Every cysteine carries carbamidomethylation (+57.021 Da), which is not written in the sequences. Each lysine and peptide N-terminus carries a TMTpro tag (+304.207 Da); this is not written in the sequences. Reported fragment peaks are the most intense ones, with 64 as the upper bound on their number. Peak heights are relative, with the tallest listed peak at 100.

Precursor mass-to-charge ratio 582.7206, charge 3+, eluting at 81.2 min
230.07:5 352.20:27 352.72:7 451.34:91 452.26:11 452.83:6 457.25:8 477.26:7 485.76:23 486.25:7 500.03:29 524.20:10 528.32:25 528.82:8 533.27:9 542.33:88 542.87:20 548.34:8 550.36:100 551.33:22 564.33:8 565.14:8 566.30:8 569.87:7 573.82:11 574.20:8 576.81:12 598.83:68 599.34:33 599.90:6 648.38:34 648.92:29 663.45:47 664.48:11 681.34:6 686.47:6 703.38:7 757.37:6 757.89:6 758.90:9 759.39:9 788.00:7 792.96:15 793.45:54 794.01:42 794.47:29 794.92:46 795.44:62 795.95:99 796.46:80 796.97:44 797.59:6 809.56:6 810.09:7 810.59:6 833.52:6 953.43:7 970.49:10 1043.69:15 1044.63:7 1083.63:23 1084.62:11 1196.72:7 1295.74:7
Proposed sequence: RLEPLGIIVK
Chance of being right: 0.99
Modified residues: only the fixed ones; Elemental formula: C69[13C]14H146N16[15N]4O19; Monoisotopic mass: 1745.1424 Da; Bond coverage: 6 of 9
Assignments: 451.34 y1, 550.36 y2, 663.45 y3, 833.52 y5, 1043.69 y7, 703.38 b3, 352.20 b3^2, 457.25 b5^2, 970.49 b6, 485.76 b6^2, 1083.63 b7, 542.33 b7^2, 1196.72 b8, 598.83 b8^2, 1295.74 b9, 648.38 b9^2, 686.47 b3-NH3, 533.27 y2-NH3 or b7-H2O^2, 576.81 precursor-H2O^3, 452.26 y1+i, 551.33 y2+i, 664.48 y3+i, 1044.63 y7+i, 1084.62 b7+i

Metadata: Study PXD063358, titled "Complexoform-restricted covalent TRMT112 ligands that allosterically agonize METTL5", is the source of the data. Source species: Homo sapiens. Digestion enzyme: trypsin. Frag. method: CID. The fragment scans are low resolution (about ±0.5 m/z).